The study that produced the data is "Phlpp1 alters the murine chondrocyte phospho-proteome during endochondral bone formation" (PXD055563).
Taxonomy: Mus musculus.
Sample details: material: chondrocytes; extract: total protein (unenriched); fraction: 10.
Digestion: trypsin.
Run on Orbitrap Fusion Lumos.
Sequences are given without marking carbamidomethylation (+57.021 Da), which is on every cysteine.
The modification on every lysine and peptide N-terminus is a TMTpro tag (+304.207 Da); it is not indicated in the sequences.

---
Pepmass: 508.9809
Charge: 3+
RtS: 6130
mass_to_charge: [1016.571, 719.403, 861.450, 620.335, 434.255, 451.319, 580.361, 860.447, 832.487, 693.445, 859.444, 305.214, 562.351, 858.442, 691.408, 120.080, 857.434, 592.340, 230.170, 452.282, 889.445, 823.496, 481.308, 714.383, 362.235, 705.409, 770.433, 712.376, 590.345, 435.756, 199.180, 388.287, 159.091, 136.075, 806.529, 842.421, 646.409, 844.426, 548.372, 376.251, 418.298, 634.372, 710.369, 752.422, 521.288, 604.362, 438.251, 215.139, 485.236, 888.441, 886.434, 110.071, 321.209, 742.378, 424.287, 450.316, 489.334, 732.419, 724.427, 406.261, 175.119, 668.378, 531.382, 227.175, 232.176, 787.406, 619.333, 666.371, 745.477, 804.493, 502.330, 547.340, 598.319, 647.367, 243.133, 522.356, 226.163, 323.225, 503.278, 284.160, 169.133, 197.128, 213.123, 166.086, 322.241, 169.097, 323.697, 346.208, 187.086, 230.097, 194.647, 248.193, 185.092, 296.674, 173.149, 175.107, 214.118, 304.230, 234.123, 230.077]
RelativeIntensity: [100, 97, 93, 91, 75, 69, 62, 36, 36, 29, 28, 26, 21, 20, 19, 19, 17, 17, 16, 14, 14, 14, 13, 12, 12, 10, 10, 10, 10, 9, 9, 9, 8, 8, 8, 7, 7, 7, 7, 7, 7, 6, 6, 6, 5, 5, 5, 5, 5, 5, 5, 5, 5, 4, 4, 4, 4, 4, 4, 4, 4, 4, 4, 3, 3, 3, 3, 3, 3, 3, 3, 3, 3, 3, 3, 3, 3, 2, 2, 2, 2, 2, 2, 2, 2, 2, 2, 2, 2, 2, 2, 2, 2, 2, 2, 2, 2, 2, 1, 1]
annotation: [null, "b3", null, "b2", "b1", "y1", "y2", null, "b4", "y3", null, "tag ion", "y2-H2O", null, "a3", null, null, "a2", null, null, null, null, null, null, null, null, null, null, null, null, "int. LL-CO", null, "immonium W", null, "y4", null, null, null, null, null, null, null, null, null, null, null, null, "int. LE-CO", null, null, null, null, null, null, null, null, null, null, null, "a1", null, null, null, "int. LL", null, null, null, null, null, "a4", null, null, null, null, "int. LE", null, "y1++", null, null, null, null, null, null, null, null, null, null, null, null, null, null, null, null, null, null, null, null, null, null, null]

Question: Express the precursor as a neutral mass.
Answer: M = (m/z − 1.00728) × 3 = 1523.921 Da.

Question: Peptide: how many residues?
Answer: Its length is 7 residues.

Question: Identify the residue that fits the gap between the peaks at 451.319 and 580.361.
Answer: For a gap of 129.042, the match is glutamate (E), with residue mass 129.043.

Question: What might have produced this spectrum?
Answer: EWVLLEK (confidence 98%)

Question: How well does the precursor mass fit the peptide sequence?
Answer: From the calculated m/z, 508.9809, an error of 0.0 ppm follows.

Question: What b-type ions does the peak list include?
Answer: b1, b2, b3 and b4.

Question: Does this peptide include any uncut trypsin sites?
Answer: No, none.